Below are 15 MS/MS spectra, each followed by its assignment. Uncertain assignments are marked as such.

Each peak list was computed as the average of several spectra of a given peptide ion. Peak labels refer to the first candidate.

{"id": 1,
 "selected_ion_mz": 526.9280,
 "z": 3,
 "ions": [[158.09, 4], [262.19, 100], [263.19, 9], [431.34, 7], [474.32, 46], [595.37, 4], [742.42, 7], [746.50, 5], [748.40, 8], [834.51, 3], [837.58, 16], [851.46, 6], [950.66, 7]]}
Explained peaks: 158.09 (y_1-NH3), 262.19 (y_2), 431.34 (b_8-H2O^2), 474.32 (y_4), 742.42 (b_7), 837.58 (y_7), 851.46 (a_8), 950.66 (y_8)
Match: MDGSHTLHIIPDSR
Estimated probability: 90%
PTMs: none
Molecular formula: C66H107N21O22S

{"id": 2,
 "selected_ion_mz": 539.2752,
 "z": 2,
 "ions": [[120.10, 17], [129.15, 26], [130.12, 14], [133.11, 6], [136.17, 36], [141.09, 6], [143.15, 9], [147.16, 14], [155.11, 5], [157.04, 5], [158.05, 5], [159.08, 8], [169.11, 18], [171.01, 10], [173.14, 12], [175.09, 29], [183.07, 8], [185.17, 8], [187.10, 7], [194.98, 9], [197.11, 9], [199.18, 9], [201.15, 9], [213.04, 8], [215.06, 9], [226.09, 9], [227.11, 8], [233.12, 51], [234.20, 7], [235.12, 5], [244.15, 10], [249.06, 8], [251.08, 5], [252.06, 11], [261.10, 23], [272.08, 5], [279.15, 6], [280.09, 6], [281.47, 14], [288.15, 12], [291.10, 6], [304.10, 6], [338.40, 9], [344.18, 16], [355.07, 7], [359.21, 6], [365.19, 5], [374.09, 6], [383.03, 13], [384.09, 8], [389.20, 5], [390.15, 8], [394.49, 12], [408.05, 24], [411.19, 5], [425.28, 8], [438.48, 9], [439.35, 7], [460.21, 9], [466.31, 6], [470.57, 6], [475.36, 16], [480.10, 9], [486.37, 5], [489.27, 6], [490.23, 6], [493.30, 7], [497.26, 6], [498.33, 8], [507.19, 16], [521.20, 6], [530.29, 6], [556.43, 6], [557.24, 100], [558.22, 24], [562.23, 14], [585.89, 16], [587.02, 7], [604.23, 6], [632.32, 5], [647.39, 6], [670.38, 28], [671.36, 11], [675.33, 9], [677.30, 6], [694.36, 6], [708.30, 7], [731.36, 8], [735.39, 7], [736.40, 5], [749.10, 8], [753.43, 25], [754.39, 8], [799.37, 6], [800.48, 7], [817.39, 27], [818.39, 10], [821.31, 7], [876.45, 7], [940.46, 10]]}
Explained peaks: 120.10 (a_1), 157.04 (y_1-H2O), 158.05 (y_1-NH3), 175.09 (y_1), 233.12 (a_2), 261.10 (b_2), 279.15 (y_5^2), 304.10 (y_2), 390.15 (b_3-H2O), 408.05 (b_3), 460.21 (y_4), 521.20 (b_4), 530.29 (precursor-H2O^2), 557.24 (y_5), 558.22 (y_5 isotope), 670.38 (y_6), 671.36 (y_6 isotope), 675.33 (b_6), 799.37 (y_7-H2O), 817.39 (y_7), 818.39 (y_7 isotope)
Match: M[+15.9949]LM[+15.9949]IPGVER
Estimated probability: 99%
PTMs: oxidation on M1 and oxidation on M3
Molecular formula: C45H80N12O14S2

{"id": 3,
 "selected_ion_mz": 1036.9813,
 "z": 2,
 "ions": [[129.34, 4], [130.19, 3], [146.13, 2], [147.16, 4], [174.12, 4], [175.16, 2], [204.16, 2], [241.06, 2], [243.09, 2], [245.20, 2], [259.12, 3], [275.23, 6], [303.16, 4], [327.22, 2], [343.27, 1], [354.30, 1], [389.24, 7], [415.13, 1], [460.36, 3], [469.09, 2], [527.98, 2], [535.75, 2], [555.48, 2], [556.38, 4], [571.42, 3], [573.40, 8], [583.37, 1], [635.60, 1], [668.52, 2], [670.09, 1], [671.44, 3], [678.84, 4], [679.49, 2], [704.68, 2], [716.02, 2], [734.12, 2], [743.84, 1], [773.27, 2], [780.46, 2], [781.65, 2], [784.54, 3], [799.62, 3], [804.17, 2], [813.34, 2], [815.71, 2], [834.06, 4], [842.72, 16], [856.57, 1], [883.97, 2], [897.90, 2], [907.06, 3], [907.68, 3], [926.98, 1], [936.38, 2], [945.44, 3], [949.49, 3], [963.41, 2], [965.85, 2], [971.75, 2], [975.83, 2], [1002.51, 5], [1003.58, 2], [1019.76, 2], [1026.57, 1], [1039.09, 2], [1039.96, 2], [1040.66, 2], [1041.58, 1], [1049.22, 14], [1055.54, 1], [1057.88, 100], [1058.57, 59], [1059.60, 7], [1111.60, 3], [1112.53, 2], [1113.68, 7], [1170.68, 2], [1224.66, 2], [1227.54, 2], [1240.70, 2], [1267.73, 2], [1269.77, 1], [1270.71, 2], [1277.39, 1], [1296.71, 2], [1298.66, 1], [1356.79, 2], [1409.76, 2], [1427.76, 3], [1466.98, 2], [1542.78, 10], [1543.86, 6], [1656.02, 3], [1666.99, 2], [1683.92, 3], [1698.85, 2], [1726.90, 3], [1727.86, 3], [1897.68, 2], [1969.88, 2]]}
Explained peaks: 147.16 (y_1), 275.23 (y_3), 389.24 (y_4), 460.36 (y_5), 555.48 (y_6-H2O), 556.38 (y_6-NH3), 573.40 (y_6), 671.44 (y_7-NH3), 678.84 (y_14^2), 842.72 (y_17^2), 907.06 (y_18^2), 945.44 (y_10), 971.75 (y_19^2), 1111.60 (b_10-NH3), 1112.53 (b_10-NH3 isotope), 1113.68 (y_12), 1356.79 (y_14), 1683.92 (y_17)
Match: MEEPTESRPAGAEDLANGAK
Estimated probability: 99%
PTMs: none
Molecular formula: C84H137N25O34S

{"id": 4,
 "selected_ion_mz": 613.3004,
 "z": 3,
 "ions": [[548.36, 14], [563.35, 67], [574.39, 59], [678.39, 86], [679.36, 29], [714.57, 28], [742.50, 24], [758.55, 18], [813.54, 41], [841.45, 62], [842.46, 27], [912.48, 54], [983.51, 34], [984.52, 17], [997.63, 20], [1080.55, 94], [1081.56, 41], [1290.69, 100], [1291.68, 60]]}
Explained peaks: 548.36 (b_5), 563.35 (y_4), 678.39 (y_5), 679.36 (y_5 isotope), 714.57 (y_12^2), 758.55 (b_7), 841.45 (y_6), 842.46 (y_6 isotope), 912.48 (y_7), 983.51 (y_8), 984.52 (y_8 isotope), 997.63 (b_10), 1080.55 (y_9), 1081.56 (y_9 isotope), 1290.69 (y_11), 1291.68 (y_11 isotope)
Match: LAPEHPLPAAYDDSWR
Estimated probability: 99%
PTMs: none
Molecular formula: C84H120N22O25

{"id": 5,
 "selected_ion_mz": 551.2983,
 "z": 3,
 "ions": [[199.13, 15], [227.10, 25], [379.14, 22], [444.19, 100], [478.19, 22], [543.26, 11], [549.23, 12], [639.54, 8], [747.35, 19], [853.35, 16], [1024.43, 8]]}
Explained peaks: 444.19 (y_4), 543.26 (y_5), 639.54 (y_13-H2O^2), 747.35 (y_7)
Match: LATAPGSHVAGFVPEAK
Estimated probability: 60%
Alternatives: something else [40%]

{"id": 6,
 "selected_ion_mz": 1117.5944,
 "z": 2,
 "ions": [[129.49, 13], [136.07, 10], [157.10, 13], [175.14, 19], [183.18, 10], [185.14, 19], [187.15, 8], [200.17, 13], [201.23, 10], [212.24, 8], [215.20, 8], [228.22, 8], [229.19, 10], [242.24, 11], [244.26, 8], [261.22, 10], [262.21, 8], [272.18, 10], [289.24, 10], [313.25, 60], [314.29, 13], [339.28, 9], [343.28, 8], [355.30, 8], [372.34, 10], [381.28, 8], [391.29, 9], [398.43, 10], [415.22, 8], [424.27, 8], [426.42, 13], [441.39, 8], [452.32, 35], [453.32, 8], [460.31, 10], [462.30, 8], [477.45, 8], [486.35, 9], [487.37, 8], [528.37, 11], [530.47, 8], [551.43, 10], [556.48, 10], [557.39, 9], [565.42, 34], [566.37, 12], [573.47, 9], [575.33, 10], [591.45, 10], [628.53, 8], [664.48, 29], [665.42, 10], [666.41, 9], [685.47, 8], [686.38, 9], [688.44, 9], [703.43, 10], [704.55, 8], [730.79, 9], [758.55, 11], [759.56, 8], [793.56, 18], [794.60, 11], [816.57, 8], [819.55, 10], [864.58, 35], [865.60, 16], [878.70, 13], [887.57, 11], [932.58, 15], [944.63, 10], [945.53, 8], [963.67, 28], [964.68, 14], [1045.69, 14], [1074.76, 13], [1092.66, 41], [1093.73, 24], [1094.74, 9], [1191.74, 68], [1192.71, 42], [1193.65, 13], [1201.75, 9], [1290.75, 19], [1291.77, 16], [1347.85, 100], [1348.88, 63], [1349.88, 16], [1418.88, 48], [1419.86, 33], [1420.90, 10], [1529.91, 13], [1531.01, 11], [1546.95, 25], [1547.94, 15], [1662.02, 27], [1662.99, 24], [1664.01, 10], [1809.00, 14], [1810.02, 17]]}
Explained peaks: 136.07 (immonium Y), 175.14 (y_1), 185.14 (b_2), 289.24 (y_2), 313.25 (b_3), 398.43 (a_4), 426.42 (b_4), 452.32 (y_3), 453.32 (y_3 isotope), 556.48 (b_5-NH3), 565.42 (y_4), 566.37 (y_4 isotope), 573.47 (b_5), 664.48 (y_5), 665.42 (y_5 isotope), 688.44 (b_6), 793.56 (y_6), 794.60 (y_6 isotope), 816.57 (b_7), 864.58 (y_7), 865.60 (y_7 isotope), 887.57 (b_8), 944.63 (b_9), 963.67 (y_8), 964.68 (y_8 isotope), 1092.66 (y_9), 1093.73 (y_9 isotope), 1191.74 (y_10), 1192.71 (y_10 isotope), 1290.75 (y_11), 1291.77 (y_11 isotope), 1347.85 (y_12), 1348.88 (y_12 isotope), 1418.88 (y_13), 1419.86 (y_13 isotope), 1529.91 (y_14-NH3), 1531.01 (y_14-NH3 isotope), 1546.95 (y_14), 1547.94 (y_14 isotope), 1662.02 (y_15), 1662.99 (y_15 isotope), 1809.00 (y_16), 1810.02 (y_16 isotope)
Match: LAQIFDQAGVVEVAEVIYNR
Estimated probability: 99%
PTMs: none
Molecular formula: C101H160N26O31

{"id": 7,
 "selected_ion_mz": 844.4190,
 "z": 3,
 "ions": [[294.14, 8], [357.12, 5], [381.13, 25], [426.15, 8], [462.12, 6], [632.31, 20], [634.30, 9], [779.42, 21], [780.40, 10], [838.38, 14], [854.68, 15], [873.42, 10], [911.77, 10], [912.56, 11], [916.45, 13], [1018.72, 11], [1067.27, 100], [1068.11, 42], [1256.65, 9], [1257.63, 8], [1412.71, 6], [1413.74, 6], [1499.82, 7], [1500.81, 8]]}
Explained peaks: 357.12 (y_3-H2O), 381.13 (b_3-NH3), 462.12 (y_4), 632.31 (y_6), 634.30 (b_17^3), 779.42 (y_7), 780.40 (y_7 isotope), 838.38 (precursor-H2O^3), 854.68 (y_16^2), 912.56 (y_17^2), 916.45 (y_8), 1018.72 (y_19^2), 1067.27 (y_20^2), 1256.65 (b_12-H2O), 1413.74 (y_13), 1500.81 (y_14 or b_14)
Match: NPWPNVDAHSGVLLN[+0.9840]HFGLSEAR
Estimated probability: 45%
Alternatives: N[+0.9840]PWPNVDAHSGVLLNHFGLSEAR [35%]; NPWPN[+0.9840]VDAHSGVLLNHFGLSEAR [20%]

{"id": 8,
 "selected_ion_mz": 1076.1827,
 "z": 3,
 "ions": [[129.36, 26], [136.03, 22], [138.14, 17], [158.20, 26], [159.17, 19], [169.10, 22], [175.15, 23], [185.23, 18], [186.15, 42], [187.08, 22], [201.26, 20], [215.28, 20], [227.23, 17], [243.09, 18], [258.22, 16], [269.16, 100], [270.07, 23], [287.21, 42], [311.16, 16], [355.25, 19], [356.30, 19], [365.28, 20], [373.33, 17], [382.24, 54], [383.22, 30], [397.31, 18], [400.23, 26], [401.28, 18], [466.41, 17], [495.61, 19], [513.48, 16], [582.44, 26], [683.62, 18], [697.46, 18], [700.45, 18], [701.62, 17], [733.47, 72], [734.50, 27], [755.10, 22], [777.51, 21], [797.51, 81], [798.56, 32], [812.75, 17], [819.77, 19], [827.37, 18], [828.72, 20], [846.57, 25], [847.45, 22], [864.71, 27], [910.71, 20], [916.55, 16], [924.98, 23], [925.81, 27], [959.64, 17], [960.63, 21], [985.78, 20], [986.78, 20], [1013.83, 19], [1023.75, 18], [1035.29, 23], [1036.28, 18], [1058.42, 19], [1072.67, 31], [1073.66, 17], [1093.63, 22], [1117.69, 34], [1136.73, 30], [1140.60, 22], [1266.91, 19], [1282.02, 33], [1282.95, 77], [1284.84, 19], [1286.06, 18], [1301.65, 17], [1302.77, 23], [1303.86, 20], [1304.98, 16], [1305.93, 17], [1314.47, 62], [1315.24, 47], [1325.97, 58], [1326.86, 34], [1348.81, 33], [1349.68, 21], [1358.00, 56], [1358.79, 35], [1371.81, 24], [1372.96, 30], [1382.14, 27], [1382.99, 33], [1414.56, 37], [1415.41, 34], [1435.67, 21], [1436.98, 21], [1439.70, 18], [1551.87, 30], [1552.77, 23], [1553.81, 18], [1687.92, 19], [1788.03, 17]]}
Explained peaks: 136.03 (immonium Y), 158.20 (a_2 or y_1-NH3), 175.15 (y_1), 186.15 (b_2), 269.16 (b_3-H2O), 287.21 (b_3), 382.24 (b_4-H2O), 400.23 (b_4), 466.41 (y_4), 513.48 (b_5), 582.44 (b_6-H2O), 697.46 (b_7), 700.45 (y_6), 797.51 (y_7), 1023.75 (y_9), 1093.63 (b_19-H2O^2), 1136.73 (y_10), 1314.47 (y_22^2), 1348.81 (y_12), 1349.68 (y_12 isotope), 1358.00 (y_23^2), 1414.56 (y_24^2), 1687.92 (y_15)
Match: NATLLSPTMYHFYHDSPDLLLPSM[+15.9949]GFSR
Estimated probability: 99%
PTMs: oxidation on M24
Molecular formula: C146H216N36O43S2

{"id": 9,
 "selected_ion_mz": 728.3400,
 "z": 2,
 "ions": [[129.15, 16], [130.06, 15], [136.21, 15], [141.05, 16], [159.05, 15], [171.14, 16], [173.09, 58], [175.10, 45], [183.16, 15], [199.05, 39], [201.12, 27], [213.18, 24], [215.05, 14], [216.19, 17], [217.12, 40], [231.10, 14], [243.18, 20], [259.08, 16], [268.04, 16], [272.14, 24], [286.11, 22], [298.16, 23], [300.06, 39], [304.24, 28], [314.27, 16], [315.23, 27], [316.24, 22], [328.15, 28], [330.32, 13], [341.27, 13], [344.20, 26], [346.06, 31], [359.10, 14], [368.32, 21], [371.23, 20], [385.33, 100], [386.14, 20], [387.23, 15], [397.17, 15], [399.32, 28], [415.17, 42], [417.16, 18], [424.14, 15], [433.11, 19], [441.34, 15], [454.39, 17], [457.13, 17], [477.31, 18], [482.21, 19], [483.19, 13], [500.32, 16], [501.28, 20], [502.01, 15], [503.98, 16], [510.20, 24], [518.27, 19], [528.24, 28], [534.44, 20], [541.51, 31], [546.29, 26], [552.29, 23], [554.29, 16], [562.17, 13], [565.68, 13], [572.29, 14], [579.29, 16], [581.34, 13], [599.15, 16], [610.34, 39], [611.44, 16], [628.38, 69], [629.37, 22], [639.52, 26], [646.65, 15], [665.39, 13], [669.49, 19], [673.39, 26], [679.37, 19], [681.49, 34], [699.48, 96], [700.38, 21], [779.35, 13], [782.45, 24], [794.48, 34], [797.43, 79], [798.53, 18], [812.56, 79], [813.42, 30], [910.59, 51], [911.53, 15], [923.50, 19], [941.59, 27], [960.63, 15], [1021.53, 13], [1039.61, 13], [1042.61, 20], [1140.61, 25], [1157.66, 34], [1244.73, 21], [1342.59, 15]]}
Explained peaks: 173.09 (a_2), 175.10 (y_1), 183.16 (b_2-H2O), 201.12 (b_2), 298.16 (b_3-H2O), 368.32 (y_3-NH3), 385.33 (y_3), 386.14 (y_3 isotope), 399.32 (b_4-H2O or y_7^2), 417.16 (b_4), 454.39 (y_4-H3PO4), 518.27 (a_5), 528.24 (b_5-H2O), 541.51 (y_5-H3PO4), 546.29 (b_5), 552.29 (y_4), 628.38 (y_6-H3PO4 or y_11^2), 639.52 (y_5), 679.37 (precursor-H3PO4^2), 699.48 (y_7-H3PO4), 700.38 (y_7-H3PO4 isotope), 797.43 (y_7), 798.53 (y_7 isotope), 812.56 (y_8-H3PO4), 813.42 (y_8-H3PO4 isotope), 910.59 (y_8), 911.53 (y_8 isotope), 941.59 (y_9-H3PO4), 1021.53 (y_9-H2O), 1039.61 (y_9), 1042.61 (y_10-H3PO4), 1140.61 (y_10), 1157.66 (y_11-H3PO4), 1244.73 (y_12-H3PO4), 1342.59 (y_12)
Match: LSDTELASSS[+79.9663]PLR
Estimated probability: 90%
Alternatives: LSDTELASS[+79.9663]SPLR [5%]
PTMs: phosphorylation on S10
Molecular formula: C57H99N16O26P

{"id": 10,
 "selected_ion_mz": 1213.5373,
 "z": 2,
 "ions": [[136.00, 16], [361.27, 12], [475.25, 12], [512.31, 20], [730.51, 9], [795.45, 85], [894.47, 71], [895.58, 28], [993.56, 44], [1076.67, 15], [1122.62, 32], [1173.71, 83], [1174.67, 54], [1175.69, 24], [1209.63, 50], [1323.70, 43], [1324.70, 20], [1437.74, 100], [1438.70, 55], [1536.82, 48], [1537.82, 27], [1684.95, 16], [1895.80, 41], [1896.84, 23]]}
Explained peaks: 795.45 (y_7), 894.47 (y_8), 895.58 (y_8 isotope), 993.56 (y_9), 1122.62 (y_10), 1209.63 (y_11), 1323.70 (y_12), 1324.70 (y_12 isotope), 1437.74 (y_13), 1438.70 (y_13 isotope), 1536.82 (y_14), 1537.82 (y_14 isotope), 1895.80 (y_17), 1896.84 (y_17 isotope)
Match: MNLGDPDFVNNSEVVSDMMSPK
Estimated probability: 90%
PTMs: none
Molecular formula: C101H160N26O37S3

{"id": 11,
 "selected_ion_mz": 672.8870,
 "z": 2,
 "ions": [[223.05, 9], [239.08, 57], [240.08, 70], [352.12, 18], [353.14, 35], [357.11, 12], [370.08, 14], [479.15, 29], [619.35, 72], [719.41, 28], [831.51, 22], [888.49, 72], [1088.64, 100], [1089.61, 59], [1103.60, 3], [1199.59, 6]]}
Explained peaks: 239.08 (b_2-H2O), 240.08 (b_2-NH3), 352.12 (b_3-H2O), 353.14 (b_3-NH3), 357.11 (y_3-H2O), 370.08 (b_3), 479.15 (y_9-H2O^2), 619.35 (y_5), 831.51 (y_7), 888.49 (y_8), 1088.64 (y_10), 1089.61 (y_10 isotope), 1199.59 (y_11-NH3)
Match: QQLSGLVLMSLR
Estimated probability: 90%
PTMs: none
Molecular formula: C58H105N17O17S

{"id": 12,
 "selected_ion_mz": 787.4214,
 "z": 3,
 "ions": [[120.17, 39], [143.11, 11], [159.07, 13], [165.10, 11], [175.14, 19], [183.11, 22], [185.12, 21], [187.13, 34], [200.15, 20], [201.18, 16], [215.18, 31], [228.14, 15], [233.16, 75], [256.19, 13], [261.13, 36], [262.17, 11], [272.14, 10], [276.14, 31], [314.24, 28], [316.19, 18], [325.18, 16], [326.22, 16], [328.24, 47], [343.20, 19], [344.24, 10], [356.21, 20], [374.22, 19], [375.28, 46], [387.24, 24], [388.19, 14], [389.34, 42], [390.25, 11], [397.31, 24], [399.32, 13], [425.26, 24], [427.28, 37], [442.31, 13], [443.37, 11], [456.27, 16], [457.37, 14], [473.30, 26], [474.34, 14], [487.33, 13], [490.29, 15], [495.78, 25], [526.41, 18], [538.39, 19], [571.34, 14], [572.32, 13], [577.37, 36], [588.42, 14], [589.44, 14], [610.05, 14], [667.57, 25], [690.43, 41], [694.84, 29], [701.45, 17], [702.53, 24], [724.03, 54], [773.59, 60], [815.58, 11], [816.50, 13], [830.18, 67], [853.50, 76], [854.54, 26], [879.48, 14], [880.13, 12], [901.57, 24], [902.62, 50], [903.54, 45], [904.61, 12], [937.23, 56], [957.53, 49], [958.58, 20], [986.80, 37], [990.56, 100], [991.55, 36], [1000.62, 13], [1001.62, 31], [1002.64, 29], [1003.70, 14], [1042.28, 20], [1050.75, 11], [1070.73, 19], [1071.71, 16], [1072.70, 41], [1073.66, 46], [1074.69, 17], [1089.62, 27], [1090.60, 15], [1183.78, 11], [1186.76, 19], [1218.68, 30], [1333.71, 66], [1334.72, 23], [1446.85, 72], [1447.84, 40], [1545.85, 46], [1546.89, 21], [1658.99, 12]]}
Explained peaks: 120.17 (immonium F), 175.14 (y_1), 233.16 (a_2), 261.13 (b_2), 262.17 (y_2), 375.28 (y_3), 389.34 (b_3), 390.25 (b_3 isotope), 427.28 (y_7^2), 473.30 (y_4-NH3), 490.29 (y_4), 495.78 (y_8^2), 577.37 (y_5), 610.05 (y_10^2), 667.57 (y_11^2), 690.43 (y_6), 702.53 (b_6), 724.03 (y_12^2), 773.59 (y_13^2), 815.58 (b_7), 830.18 (y_14^2), 853.50 (y_7), 854.54 (y_7 isotope), 879.48 (y_15^2), 937.23 (y_16^2), 986.80 (y_17^2), 990.56 (y_8), 991.55 (y_8 isotope), 1050.75 (y_18^2), 1089.62 (y_9), 1090.60 (y_9 isotope), 1218.68 (y_10), 1333.71 (y_11), 1334.72 (y_11 isotope), 1446.85 (y_12), 1447.84 (y_12 isotope), 1545.85 (y_13), 1546.89 (y_13 isotope), 1658.99 (y_14)
Match: LFQVDVIVLDEVHYLSDISR
Estimated probability: 99%
PTMs: none
Molecular formula: C108H170N26O33

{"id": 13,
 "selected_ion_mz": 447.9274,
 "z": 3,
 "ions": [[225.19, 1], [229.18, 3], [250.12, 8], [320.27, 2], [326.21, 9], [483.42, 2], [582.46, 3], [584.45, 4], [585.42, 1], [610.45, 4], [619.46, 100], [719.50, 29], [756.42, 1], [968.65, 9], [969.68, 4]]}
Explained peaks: 326.21 (y_3-NH3), 584.45 (b_10^2), 619.46 (y_5), 968.65 (y_8), 969.68 (y_8 isotope)
Match: LYPLHVYLAPR
Estimated probability: 85%
Alternatives: something else [15%]
PTMs: none
Molecular formula: C66H100N16O14

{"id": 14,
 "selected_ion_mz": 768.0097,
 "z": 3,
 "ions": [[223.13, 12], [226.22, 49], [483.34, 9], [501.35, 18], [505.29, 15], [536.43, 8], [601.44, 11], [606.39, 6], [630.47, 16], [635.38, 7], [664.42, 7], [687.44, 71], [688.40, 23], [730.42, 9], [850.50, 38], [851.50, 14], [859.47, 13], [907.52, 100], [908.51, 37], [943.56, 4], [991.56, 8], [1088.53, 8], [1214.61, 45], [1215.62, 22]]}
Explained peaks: 226.22 (b_2), 483.34 (y_4-H2O), 501.35 (y_4), 601.44 (b_5), 630.47 (y_5), 687.44 (y_6), 688.40 (y_6 isotope), 730.42 (b_6), 850.50 (y_7), 859.47 (b_7), 907.52 (y_8), 908.51 (y_8 isotope), 943.56 (b_8-NH3), 1088.53 (b_9), 1214.61 (y_11), 1215.62 (y_11 isotope)
Match: PKPYDEETQGSYGYGEEQPK
Estimated probability: 99%
PTMs: none
Molecular formula: C101H144N24O38

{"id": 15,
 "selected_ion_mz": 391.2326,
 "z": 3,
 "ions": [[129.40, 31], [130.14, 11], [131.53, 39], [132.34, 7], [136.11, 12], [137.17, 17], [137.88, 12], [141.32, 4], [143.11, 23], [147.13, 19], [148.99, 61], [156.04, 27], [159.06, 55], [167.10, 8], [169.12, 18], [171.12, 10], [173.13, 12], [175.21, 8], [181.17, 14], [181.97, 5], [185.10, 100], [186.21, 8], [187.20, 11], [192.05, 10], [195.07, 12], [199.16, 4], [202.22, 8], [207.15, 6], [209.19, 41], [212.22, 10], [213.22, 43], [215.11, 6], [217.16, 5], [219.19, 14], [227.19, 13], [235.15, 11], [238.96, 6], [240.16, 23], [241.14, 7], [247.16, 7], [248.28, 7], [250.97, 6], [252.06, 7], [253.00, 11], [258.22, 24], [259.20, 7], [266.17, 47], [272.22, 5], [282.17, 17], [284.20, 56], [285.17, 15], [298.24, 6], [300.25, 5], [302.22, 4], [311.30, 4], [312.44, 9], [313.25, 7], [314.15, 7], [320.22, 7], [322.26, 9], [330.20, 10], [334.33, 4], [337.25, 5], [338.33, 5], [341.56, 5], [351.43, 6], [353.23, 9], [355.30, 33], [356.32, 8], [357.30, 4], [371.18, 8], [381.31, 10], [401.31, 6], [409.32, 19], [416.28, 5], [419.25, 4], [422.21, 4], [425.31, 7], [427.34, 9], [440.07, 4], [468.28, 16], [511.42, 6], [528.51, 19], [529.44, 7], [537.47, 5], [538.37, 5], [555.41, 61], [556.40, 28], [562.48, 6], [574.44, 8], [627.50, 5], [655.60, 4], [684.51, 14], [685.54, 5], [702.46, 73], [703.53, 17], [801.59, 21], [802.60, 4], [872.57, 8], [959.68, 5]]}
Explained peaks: 130.14 (y_1-NH3), 147.13 (y_1), 185.10 (a_2), 213.22 (b_2), 266.17 (y_2-H2O), 272.22 (a_3), 282.17 (b_3-H2O), 284.20 (y_2), 300.25 (b_3), 337.25 (y_3-H2O), 355.30 (y_3), 356.32 (y_3 isotope), 371.18 (b_4), 401.31 (y_7^2), 409.32 (b_8^2), 468.28 (y_4), 555.41 (y_5), 556.40 (y_5 isotope), 702.46 (y_6), 703.53 (y_6 isotope), 801.59 (y_7), 802.60 (y_7 isotope), 872.57 (y_8), 959.68 (y_9)
Match: LVSAVFSLAHK
Estimated probability: 99%
PTMs: none
Molecular formula: C55H90N14O14

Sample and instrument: The sample was taken from Zea mays. Ion dissociation was performed by HCD. MS2 resolution: low (0.5 m/z tolerance).